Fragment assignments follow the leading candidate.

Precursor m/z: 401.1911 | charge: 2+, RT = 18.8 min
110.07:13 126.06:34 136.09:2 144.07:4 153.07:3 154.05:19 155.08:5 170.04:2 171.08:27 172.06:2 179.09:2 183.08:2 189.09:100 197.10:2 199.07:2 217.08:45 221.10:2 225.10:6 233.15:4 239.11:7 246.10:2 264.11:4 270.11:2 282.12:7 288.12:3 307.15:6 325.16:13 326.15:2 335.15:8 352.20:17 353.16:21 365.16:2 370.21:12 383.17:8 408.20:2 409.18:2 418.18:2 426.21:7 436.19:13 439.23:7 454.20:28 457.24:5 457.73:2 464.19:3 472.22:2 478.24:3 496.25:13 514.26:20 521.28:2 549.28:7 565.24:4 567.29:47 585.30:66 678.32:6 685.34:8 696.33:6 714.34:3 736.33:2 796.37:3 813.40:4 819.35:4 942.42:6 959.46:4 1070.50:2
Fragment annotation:
110.07: immonium H
189.09: a_2
197.10: internal-SH-CO
199.07: b_2-H2O
217.08: b_2
221.10: internal-HT-H2O
225.10: internal-SH
233.15: y_2
239.11: internal-HT
264.11: internal-GSH-H2O
270.11: b_3-H2O
282.12: internal-GSH
288.12: b_3
326.15: internal-SHT
352.20: y_3-H2O
353.16: internal-AGSH
370.21: y_3
383.17: internal-GSHT
439.23: y_4-H2O
457.24: y_4
496.25: y_5-H2O
514.26: y_5
567.29: y_6-H2O
585.30: y_6
696.33: y_7-H2O
714.34: y_7
Suggested sequence: SEAGSHTI
Reliability: 0.50
Next best: SEAGSHTL, probability 0.50
These differ only by I and L, which have the same mass.

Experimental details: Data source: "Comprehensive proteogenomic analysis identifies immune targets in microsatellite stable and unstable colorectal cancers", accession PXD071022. The sample was obtained from Homo sapiens. HLA class I immunopeptidomics of primary colorectal tumours was combined with matched RNA-seq. The aim was to find tumour-associated and aberrantly expressed tumour-specific antigens, and to test whether microsatellite-stable tumours are antigen poor compared with microsatellite-unstable ones. Each tumour gave one immunoprecipitation, injected twice. Conditions of this sample: material: primary tumor tissue (large intestine); clinical group: colorectal adenocarcinoma; extract: HLA class I peptides (W6/32 immunoprecipitation). No enzymatic digestion preceded the measurement of these peptides. MS/MS acquired on Orbitrap Ascend.